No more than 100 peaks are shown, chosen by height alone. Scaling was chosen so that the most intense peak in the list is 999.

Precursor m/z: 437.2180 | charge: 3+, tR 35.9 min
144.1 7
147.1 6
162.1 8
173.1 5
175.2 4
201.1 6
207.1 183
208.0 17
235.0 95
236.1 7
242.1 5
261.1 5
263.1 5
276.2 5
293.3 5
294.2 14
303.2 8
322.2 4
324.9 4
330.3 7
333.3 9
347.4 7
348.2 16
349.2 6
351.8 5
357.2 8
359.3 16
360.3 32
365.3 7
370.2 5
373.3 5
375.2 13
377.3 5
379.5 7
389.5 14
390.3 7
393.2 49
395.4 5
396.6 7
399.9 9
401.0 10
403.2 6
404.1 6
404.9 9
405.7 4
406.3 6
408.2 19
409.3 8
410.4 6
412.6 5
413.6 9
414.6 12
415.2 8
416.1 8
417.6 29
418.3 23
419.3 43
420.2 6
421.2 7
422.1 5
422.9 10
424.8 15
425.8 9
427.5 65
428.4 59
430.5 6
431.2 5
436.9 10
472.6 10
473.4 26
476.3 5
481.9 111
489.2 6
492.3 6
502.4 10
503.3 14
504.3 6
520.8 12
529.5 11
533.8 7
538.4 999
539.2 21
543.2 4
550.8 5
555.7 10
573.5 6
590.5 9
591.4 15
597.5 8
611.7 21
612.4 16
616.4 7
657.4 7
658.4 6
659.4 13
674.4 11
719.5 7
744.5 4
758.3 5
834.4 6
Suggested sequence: SFLQN(deam)DRDVSK
Reliability: high
Also possible: SFLQ(deam)NDRDVSK [very low]
Mods: deamidation on N5
Chemical formula: C55H88N16O21
Theoretical neutral mass: 1308.6310 Da
Mass error: +0.9 ppm
Explained intensity: 60%
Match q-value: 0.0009
Taxon: Clostridioides difficile
Residues whose order the peaks leave open: D6-K11
Ion assignments for the leading candidate: a2 at 207.1; b2 at 235.0; y6^2 at 360.3; y7^2 at 417.6; y8^2 at 481.9; y9^2 at 538.4; y10^2 at 611.7

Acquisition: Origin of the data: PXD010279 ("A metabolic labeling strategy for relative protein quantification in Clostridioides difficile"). Organism: Clostridioides difficile 630. Sample details: strain: 630Δerm; material: cells; extract: cytosolic protein fraction; medium: brain heart infusion (BHI) complex medium; time: early stationary phase; internal standard: 15N-labelled cells grown on 15N-CDCM. The proteins underwent trypsin digestion. The fragmentation method was CID, and the measurements were made on LTQ Orbitrap Velos. MS2 resolution: low (0.5 m/z tolerance).